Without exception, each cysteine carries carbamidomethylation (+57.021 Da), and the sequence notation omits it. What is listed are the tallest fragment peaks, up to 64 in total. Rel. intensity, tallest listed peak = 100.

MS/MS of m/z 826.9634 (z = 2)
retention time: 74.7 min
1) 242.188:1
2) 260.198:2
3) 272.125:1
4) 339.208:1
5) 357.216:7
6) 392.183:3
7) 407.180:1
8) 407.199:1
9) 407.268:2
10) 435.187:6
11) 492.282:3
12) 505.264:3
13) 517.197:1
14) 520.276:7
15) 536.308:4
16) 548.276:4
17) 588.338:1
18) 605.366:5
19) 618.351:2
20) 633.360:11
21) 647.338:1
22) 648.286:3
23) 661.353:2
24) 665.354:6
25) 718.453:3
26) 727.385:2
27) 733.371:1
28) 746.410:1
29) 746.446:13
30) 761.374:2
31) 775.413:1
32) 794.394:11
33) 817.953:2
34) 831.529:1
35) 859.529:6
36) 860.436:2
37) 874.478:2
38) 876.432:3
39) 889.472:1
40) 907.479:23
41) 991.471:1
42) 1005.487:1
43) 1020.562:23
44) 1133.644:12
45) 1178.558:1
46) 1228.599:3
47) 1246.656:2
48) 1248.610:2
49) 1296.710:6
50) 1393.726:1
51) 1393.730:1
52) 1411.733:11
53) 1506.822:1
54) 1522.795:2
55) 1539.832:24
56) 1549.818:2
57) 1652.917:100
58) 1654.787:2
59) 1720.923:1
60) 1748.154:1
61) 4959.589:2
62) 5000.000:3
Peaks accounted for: y2 +IK at 260.198 | y3 +F at 407.268 | y4 +E at 536.308 | y5 +E at 665.354 | y6 +E at 794.394 | y7 +L at 907.479 | y8 +L at 1020.562 | y9 +L at 1133.644 | y10 +Y at 1296.710 | y11 +D at 1411.733 | y12 +K at 1539.832 | b2 +IK at 242.188 | b3 +D at 357.216 | b4 +Y at 520.276 | b5 +L at 633.360 | b6 +L at 746.446 | b7 +L at 859.529 | b10 +EEE at 1246.656 | b11 +F at 1393.726 | b12 +I at 1506.822 | y5-18 at 647.338 | y7-18 at 889.472 | y12-17 at 1522.795 | a4 at 492.282 | a5 at 605.366 | a6 at 718.453 | p-18^2 at 817.953 | p at 1652.917 | int DYL at 392.183 | int DYLL at 505.264
Top hit: IKDYLLLEEEFIK, 99%
Mods: none
Calculated monoisotopic mass: 1651.9073 Da
Measured neutral mass: 1651.912 Da

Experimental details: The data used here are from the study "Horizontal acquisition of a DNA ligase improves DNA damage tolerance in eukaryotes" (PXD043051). The sample comes from Adineta vaga. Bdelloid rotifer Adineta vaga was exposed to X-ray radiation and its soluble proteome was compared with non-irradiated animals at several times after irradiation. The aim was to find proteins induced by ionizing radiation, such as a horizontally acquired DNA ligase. Conditions of this sample: material: whole animal soluble protein extract. Protein digestion was performed with trypsin. Data were collected on timsTOF Pro.